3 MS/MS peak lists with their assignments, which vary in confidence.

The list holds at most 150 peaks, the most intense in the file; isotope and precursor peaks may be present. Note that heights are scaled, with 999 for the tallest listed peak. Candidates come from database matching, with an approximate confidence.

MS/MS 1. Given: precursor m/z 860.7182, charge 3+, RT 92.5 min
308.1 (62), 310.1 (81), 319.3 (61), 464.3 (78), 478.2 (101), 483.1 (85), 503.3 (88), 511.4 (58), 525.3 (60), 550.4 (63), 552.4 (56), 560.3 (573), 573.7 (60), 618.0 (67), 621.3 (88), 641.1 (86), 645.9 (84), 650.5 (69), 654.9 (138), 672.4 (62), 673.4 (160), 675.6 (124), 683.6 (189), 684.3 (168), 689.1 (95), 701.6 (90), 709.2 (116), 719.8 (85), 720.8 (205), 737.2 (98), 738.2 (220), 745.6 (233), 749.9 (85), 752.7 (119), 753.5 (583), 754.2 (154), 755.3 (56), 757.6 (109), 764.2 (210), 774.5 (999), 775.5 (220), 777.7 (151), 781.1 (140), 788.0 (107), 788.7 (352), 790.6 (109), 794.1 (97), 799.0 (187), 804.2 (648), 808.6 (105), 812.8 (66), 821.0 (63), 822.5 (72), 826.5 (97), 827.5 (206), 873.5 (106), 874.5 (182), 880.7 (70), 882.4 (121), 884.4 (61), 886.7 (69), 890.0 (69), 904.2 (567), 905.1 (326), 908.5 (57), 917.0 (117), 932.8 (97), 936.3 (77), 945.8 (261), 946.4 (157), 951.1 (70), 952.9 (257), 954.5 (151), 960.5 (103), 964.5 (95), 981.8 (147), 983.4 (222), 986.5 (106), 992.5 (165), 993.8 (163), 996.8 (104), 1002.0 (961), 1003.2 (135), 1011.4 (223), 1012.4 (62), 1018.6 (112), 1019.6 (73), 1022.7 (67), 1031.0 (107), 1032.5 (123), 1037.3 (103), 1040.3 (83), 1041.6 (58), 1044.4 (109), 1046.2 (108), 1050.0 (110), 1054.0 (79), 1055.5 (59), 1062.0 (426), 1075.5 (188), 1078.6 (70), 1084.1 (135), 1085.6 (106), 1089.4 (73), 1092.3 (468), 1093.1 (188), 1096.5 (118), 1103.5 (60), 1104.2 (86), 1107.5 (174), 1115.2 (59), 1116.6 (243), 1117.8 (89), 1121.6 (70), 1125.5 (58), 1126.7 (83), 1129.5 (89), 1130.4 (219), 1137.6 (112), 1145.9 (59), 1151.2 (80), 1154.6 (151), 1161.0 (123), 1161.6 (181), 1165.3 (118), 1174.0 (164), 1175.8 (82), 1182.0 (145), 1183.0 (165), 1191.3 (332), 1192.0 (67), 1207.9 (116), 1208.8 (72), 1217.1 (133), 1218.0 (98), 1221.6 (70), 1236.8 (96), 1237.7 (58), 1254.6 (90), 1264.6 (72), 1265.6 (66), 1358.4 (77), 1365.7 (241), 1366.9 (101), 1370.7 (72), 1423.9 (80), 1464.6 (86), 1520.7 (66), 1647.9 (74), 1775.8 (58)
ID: SLPGESEEMM(ox)EEVDQVTLYSYK (60%) or SLPGESEEM(ox)MEEVDQVTLYSYK (30%)
The fragments leave the site open.
Assignments, taking the likeliest candidate: 310.1 is y2, 560.3 is y4, 673.4 is y5, 683.6 is b12++, 774.5 is y6, 775.5 is y6 13C, 790.6 is b14++, 873.5 is y7, 904.2 is b16++, 954.5 is b17++, 960.5 is b9, 1002.0 is b18-H2O++ or y8, 1089.4 is b10-H2O, 1092.3 is b19++, 1107.5 is b10, 1116.6 is y9, 1365.7 is b12, 1464.6 is b13

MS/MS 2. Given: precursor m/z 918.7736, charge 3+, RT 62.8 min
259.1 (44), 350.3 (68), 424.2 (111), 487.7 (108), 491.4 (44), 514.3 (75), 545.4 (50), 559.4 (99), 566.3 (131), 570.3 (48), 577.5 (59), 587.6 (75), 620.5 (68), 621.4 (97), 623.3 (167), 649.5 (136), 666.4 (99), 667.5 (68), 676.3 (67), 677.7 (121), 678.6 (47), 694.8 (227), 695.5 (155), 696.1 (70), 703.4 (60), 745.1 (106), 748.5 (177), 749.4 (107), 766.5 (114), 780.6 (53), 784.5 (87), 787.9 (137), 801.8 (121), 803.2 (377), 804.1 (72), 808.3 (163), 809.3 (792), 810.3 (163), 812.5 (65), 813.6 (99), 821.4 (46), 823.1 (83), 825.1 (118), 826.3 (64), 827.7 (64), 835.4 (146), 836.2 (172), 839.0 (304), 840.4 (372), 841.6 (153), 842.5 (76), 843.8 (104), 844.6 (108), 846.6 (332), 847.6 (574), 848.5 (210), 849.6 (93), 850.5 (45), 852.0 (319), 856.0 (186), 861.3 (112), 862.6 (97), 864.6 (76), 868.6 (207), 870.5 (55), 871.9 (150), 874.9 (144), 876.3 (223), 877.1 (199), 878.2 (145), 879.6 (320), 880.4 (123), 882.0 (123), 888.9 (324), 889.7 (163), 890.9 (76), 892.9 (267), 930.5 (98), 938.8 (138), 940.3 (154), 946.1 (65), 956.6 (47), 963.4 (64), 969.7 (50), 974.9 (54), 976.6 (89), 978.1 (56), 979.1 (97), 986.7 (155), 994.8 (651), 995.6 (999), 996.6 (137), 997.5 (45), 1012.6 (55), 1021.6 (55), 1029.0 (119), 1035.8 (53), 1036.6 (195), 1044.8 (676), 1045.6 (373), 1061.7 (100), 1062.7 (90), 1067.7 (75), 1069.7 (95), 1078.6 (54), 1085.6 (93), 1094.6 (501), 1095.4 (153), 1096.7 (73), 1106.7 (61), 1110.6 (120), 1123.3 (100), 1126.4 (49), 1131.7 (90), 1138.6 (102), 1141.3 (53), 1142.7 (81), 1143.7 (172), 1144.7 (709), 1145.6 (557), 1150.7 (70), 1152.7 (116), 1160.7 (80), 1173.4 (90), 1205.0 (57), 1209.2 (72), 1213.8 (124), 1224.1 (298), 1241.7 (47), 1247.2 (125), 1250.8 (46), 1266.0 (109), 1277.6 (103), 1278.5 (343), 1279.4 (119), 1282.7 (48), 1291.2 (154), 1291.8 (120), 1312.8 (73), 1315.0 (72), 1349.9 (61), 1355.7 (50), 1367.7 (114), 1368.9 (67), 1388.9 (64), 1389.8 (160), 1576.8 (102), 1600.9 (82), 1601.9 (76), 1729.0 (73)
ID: AEEHTVVLTVTGEPC(cam)HFPFQYHR (98%)
Assignments: 748.5 is b7-H2O, 749.4 is b7-H2O 13C, 766.5 is b7, 787.9 is y12++, 809.3 is y20+++, 812.5 is b15++, 847.6 is y6, 848.5 is y6 13C, 879.6 is b8, 938.8 is y15++, 976.6 is y7-H2O, 994.8 is y7, 1044.8 is y17++, 1061.7 is b10-H2O, 1131.7 is y8, 1144.7 is y19++, 1277.6 is y21++, 1291.8 is y9, 1388.9 is y10

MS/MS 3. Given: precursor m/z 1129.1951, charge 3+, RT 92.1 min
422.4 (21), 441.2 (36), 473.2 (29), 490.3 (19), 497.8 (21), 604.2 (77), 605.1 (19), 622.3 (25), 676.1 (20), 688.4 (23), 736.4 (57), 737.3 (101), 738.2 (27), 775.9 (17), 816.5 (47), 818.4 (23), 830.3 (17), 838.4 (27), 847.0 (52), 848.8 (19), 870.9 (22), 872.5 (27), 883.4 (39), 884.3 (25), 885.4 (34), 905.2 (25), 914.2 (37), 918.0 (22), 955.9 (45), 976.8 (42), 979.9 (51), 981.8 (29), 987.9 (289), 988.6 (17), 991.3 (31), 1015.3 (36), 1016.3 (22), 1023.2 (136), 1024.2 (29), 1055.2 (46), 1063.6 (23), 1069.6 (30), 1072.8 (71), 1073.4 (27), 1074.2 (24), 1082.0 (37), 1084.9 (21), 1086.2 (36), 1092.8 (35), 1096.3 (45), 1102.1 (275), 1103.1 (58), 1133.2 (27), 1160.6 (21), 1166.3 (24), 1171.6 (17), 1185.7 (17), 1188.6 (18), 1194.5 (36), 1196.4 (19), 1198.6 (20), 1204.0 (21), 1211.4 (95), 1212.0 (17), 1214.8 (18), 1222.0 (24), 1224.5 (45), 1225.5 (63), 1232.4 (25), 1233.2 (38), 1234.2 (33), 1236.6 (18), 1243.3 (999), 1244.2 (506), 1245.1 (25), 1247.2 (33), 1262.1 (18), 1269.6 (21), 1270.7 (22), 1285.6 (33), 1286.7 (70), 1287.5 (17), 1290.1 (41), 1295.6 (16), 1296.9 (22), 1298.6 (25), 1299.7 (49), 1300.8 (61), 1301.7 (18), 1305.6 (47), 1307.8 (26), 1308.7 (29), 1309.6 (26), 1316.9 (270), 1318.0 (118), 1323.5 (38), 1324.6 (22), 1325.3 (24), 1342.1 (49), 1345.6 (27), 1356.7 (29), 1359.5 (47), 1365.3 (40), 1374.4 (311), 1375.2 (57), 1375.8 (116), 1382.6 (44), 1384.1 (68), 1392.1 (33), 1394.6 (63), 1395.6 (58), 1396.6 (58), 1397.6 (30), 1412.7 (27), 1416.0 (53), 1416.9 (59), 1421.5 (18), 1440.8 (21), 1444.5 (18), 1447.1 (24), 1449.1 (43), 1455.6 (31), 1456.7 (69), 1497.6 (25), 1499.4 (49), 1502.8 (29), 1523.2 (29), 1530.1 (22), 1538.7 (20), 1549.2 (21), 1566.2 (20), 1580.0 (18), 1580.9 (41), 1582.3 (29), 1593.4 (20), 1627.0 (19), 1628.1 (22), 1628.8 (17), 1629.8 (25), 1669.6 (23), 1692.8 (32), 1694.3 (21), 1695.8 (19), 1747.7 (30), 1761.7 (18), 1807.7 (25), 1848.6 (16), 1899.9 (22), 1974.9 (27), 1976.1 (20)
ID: QPYSYDFPEDVAPALGTSFSHM(ox)LGATNPTQK (99%)
Assignments: 473.2 is y4, 688.4 is y6, 737.3 is b6-NH3, 738.2 is b6-NH3 13C, 816.5 is y8, 818.4 is y15++, 987.9 is y19++, 1023.2 is y20++, 1224.5 is b10-H2O, 1243.3 is y24++, 1316.9 is y25++, 1374.4 is y26++, 1394.6 is b12-H2O, 1412.7 is b12, 1692.8 is y16

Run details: Species: Homo sapiens. Protein digestion was performed with trypsin. Data were collected with CID fragmentation on LTQ Orbitrap Elite. Expect fragment mass errors of up to 0.5 m/z.